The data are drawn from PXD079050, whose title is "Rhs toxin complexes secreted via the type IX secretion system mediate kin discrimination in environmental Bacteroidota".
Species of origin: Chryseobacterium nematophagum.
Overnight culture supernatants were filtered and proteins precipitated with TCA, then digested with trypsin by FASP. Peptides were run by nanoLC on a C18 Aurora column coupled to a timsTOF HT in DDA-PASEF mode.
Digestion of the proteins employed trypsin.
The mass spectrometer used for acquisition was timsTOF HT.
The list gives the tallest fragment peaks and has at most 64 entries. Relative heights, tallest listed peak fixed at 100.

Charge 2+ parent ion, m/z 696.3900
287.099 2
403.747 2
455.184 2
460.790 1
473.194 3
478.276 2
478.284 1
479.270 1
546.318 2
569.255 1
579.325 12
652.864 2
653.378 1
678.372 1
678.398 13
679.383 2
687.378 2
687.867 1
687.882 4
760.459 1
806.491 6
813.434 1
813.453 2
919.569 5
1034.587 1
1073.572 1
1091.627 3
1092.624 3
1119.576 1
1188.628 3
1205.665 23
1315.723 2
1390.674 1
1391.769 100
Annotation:
- 1391.769: prec
- 1205.665: y11
- 678.398: y6
- 579.325: y5
- 806.491: y7
- 919.569: y8
- 687.882: prec-H2O²⁺ iso1
- 1092.624: y10 iso1
- 1091.627: y10
- 1188.628: y11-NH3
- 473.194: b5
- 687.378: prec-H2O²⁺
- 478.276: y4
- 652.864: y12²⁺
- 287.099: NGD internal
- 546.318: y10²⁺
- 813.453: b8
- 403.747: y7²⁺
- 455.184: b5-H2O
- 1034.587: y9
- 569.255: b6-NH3
- 687.867: prec-NH3²⁺
Best candidate: SVNGDLKVTGFVR
Estimated confidence: confident, 99%
Chemical formula: C61H102N18O19
Theoretical neutral mass: 1390.7569 Da
Mass error: +6.2 ppm
Bonds covered: 9 of 12
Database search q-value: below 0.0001
Taxon: Chryseobacterium nematophagum
Observed mass: 1390.765 Da